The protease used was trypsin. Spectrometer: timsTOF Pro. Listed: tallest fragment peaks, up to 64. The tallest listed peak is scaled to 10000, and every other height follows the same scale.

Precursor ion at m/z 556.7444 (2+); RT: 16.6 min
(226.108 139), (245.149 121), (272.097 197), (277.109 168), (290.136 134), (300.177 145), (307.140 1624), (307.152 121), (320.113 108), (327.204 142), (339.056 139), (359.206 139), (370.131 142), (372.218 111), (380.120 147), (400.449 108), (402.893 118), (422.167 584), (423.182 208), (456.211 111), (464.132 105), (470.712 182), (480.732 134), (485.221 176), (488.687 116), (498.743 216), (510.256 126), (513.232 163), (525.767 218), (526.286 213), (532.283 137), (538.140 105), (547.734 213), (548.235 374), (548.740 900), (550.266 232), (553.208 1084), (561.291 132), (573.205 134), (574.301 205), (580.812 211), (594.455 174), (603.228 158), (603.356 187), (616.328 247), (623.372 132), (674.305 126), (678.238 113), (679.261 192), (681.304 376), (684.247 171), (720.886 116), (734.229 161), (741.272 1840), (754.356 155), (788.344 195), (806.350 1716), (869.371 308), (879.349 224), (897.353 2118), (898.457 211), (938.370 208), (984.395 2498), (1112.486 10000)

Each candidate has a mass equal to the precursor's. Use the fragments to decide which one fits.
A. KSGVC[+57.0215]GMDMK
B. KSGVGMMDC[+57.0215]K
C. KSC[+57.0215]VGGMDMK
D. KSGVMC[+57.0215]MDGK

Selected: B, KSGVGMMDC[+57.0215]K. A count of matched b and y ions gives 4 for A, 9 for B, 2 for C and 4 for D.

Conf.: near certain, 99%
Ion assignments: 307.140 (y2) | 372.218 (b4) | 422.167 (y3) | 538.140 (int MMDC[+57.0215]) | 547.734 (p-H2O++) | 548.235 (p-NH3++) | 553.208 (y4) | 674.305 (b7-NH3) | 684.247 (y5) | 741.272 (y6) | 788.344 (b8-H2O) | 806.350 (b8) | 879.349 (y8-H2O) | 897.353 (y8) | 984.395 (y9) | 1112.486 (p)